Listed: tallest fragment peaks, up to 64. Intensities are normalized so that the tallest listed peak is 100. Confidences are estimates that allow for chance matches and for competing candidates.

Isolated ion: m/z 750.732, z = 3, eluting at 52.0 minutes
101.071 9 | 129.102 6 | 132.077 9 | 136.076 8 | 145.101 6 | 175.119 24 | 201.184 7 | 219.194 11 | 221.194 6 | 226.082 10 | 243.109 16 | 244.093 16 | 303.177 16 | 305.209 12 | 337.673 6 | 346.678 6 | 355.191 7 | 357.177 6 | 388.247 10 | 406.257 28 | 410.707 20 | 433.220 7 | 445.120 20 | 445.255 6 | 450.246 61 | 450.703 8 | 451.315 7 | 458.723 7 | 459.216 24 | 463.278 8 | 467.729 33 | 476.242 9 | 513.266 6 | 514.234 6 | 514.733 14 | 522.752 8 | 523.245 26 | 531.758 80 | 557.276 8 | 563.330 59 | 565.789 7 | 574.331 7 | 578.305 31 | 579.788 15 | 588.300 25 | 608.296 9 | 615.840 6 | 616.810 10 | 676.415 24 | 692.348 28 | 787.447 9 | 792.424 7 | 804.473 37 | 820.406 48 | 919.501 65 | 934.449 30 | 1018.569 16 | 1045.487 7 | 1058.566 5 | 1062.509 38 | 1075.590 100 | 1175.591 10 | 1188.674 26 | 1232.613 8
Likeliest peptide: [iTRAQ8plex]-TGDNQNQLGVDQIIFQR
P(correct): 99%
Also possible: none in contention
Modified residues: an iTRAQ 8-plex tag on the N-terminus | Elemental formula: C89[13C]7H156N29[15N]O32 | Protein match: Fanconi anemia group D2 protein homolog (Fancd2, Q6IV68) | Measured neutral mass: 2249.174 Da | Residues the ladder does not order: none
Assigned peaks:
175.119	y1
303.177	y2
450.246	y3
563.330	y4
676.415	y5
804.473	y6
919.501	y7
1018.569	y8
1075.590	y9
1188.674	y10
406.257	b1
463.278	b2
578.305	b3
692.348	b4
820.406	b5
934.449	b6
1062.509	b7
1175.591	b8
1232.613	b9
433.220	y3-NH3
787.447	y6-NH3
1058.566	y9-NH3
1045.487	b7-NH3
792.424	a5
243.109	internal NQ
244.093	internal DQ
357.177	internal DQI
101.071	immonium Q
305.209	intact tag

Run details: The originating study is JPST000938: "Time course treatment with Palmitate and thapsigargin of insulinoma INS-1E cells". The sample analysed here came from Rattus rattus. Sample details: material: INS-1E insulinoma cells; strain: INS-1E. Cleavage enzyme: trypsin. Precursors were fragmented using HCD; instrument: LTQ Orbitrap Velos.